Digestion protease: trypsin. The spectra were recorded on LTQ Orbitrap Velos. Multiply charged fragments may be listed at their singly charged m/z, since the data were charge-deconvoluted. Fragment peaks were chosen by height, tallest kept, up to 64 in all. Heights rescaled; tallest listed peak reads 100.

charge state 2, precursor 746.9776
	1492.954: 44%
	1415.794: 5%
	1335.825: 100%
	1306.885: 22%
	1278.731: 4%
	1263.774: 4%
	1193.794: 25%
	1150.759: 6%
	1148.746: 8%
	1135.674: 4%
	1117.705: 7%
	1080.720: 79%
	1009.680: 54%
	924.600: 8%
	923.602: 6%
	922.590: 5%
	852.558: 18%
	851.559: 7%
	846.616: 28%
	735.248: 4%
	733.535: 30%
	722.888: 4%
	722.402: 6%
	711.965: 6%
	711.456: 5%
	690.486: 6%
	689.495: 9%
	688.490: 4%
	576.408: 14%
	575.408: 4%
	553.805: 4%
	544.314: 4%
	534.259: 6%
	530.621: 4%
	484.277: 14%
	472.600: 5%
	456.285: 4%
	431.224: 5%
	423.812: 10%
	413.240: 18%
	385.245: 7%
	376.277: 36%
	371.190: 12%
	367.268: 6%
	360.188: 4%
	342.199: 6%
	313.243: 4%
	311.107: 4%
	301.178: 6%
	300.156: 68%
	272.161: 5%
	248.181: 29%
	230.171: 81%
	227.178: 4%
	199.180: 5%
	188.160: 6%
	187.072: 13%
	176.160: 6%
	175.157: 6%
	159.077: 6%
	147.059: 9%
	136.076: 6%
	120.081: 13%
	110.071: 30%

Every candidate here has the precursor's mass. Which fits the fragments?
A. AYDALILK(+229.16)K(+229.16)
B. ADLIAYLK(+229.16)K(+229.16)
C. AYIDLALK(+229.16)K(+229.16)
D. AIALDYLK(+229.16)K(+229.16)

B, sequence ADLIAYLK(+229.16)K(+229.16). Matched ions (b and y): 5 for A, 12 for B, 4 for C and 6 for D.

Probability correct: 0.99
Ions assigned:
376.28 y1
733.54 y2
846.62 y3
1009.68 y4
1080.72 y5
1193.79 y6
1306.89 y7
711.46 y8++
187.07 b2
300.16 b3
413.24 b4
484.28 b5
159.08 a2
272.16 a3
385.25 a4
456.29 a5
1492.95 prec
199.18 internal-LI-CO
227.18 internal-LI
136.08 Imm-Y
230.17 cleaved tag